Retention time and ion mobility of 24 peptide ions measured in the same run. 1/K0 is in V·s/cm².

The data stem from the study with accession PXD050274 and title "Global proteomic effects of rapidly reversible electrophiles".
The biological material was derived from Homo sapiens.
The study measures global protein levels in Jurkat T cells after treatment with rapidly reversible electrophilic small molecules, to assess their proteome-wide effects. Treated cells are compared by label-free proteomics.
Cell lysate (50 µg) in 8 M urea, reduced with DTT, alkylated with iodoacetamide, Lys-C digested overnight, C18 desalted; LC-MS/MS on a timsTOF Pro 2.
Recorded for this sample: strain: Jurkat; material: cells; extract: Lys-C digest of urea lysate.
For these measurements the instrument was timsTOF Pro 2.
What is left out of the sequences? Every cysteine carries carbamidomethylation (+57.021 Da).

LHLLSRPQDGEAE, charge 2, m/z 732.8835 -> 1/K0 1.009, RT 23.8 min
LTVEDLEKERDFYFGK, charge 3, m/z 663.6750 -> 1/K0 0.918, RT 37.1 min
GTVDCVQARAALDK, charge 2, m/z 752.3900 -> 1/K0 1.039, RT 21.7 min
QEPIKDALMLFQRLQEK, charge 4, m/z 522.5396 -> 1/K0 0.825, RT 43.4 min
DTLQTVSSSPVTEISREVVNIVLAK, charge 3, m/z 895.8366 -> 1/K0 1.122, RT 54.6 min
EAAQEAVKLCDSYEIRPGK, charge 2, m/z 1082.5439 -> 1/K0 1.188, RT 26.5 min
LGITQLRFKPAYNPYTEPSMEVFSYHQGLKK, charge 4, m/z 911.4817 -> 1/K0 1.140, RT 36.1 min
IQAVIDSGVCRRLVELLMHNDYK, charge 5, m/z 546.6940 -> 1/K0 0.846, RT 43.0 min
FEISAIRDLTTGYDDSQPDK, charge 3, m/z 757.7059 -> 1/K0 0.973, RT 37.7 min
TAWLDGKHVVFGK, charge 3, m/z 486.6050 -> 1/K0 0.831, RT 29.0 min
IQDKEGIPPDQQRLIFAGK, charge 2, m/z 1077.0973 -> 1/K0 1.204, RT 27.6 min
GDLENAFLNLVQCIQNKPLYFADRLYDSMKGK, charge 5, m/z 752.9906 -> 1/K0 0.956, RT 56.0 min
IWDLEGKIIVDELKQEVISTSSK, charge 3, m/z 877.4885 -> 1/K0 0.985, RT 45.6 min
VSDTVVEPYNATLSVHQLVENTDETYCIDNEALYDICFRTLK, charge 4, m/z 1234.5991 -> 1/K0 1.084, RT 46.9 min
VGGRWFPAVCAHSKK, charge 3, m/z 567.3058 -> 1/K0 0.879, RT 22.7 min
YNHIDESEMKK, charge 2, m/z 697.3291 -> 1/K0 0.943, RT 15.9 min
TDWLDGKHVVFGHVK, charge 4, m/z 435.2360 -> 1/K0 0.774, RT 29.0 min
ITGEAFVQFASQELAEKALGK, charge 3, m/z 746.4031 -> 1/K0 0.959, RT 46.6 min
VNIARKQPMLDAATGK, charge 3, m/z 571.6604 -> 1/K0 0.848, RT 21.6 min
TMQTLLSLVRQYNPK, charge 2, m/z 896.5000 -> 1/K0 1.191, RT 40.7 min
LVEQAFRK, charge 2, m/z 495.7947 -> 1/K0 0.856, RT 19.0 min
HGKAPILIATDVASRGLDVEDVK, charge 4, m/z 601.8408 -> 1/K0 0.931, RT 33.4 min
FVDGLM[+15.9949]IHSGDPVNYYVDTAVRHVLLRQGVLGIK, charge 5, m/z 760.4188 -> 1/K0 1.000, RT 44.9 min
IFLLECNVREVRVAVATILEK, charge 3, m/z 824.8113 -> 1/K0 1.132, RT 50.6 min